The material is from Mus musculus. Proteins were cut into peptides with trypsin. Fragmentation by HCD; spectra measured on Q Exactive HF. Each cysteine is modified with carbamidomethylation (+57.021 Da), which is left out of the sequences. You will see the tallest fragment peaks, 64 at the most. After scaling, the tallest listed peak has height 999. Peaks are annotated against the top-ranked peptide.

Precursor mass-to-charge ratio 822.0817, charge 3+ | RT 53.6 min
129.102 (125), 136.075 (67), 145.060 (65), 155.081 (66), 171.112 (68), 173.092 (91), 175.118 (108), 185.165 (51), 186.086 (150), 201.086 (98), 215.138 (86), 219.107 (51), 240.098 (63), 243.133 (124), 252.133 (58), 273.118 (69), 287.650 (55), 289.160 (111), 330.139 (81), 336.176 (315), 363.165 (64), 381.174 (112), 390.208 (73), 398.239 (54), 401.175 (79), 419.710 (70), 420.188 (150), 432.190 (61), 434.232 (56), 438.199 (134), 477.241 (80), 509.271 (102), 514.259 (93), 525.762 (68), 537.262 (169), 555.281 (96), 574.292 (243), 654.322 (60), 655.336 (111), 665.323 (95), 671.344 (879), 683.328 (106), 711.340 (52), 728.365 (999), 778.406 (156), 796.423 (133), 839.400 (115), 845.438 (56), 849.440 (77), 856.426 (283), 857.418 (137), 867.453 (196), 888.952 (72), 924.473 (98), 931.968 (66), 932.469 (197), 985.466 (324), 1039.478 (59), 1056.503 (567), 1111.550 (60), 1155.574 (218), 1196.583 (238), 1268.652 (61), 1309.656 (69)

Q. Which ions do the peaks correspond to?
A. 175.12 (y1) | 289.16 (y3) | 390.21 (y4) | 477.24 (y5) | 574.29 (y6) | 287.65 (y6++) | 671.34 (y7) | 336.18 (y7++) | 728.37 (y8) | 856.43 (y9) | 985.47 (y10) | 1056.50 (y11) | 1155.57 (y12) | 1268.65 (y13) | 555.28 (b6) | 683.33 (b7) | 796.42 (b8) | 867.45 (b9) | 924.47 (b10) | 1196.58 (b13) | 1309.66 (b14) | 654.32 (y7-NH3) | 711.34 (y8-NH3) | 839.40 (y9-NH3) | 419.71 (y9-H2O++) | 1039.48 (y11-NH3) | 381.17 (b4-H2O) | 438.20 (b5-H2O) | 537.26 (b6-H2O) | 665.32 (b7-H2O) | 778.41 (b8-H2O) | 849.44 (b9-H2O) | 655.34 (a7) | 145.06 (internal-GS) | 155.08 (internal-GP) | 171.11 (internal-VA) | 173.09 (internal-AT) | 186.09 (internal-GQ) | 201.09 (internal-AE) | 252.13 (internal-GPP) | 273.12 (internal-SGQ) | 330.14 (internal-GSGQ) | 398.24 (internal-GVQL)

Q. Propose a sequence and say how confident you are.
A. EPATGVQLAGSGQLVAEQGPPSTGGR [99%]

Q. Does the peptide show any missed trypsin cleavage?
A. None were missed.